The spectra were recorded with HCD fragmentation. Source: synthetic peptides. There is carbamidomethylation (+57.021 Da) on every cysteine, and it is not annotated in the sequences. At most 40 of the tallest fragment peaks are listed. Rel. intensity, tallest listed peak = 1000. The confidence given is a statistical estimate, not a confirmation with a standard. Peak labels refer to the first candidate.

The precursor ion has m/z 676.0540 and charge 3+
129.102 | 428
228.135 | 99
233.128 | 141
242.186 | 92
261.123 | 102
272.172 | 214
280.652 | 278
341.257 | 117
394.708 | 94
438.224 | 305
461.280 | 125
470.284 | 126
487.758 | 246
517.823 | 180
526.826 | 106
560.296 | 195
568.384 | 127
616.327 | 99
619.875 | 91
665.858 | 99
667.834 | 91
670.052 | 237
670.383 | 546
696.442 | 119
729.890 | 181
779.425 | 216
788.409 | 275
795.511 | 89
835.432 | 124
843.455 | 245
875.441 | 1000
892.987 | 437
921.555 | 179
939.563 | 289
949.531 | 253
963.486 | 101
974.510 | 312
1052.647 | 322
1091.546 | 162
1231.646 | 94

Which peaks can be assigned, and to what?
{"272.172": "y2 +PR", "560.296": "y4 +CK", "280.652": "y4²⁺", "788.409": "y6 +LD", "394.708": "y6²⁺", "875.441": "y7 +S", "438.224": "y7²⁺", "974.510": "y8 +V", "487.758": "y8²⁺", "1231.646": "y11 +GSL", "616.327": "y11²⁺", "665.858": "y12²⁺ +V", "729.890": "y13²⁺ +Q", "779.425": "y14²⁺ +V", "843.455": "y15²⁺ +Q", "892.987": "y16²⁺ +V", "949.531": "y17²⁺ +L", "242.186": "b2 +KL", "341.257": "b3 +V", "568.384": "b5 +QV", "696.442": "b6 +Q", "795.511": "b7 +V", "939.563": "b9 +GS", "470.284": "b9²⁺", "1052.647": "b10 +L", "526.826": "b10²⁺", "619.875": "b12²⁺ +VS", "921.555": "b9-H2O", "461.280": "b9-H2O²⁺", "517.823": "b10-H2O²⁺", "670.052": "parent-H2O³⁺", "670.383": "parent-NH3³⁺", "228.135": "int VQ"}

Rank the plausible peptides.
KLVQVQVGSLVSLDCKPR
Certainty: high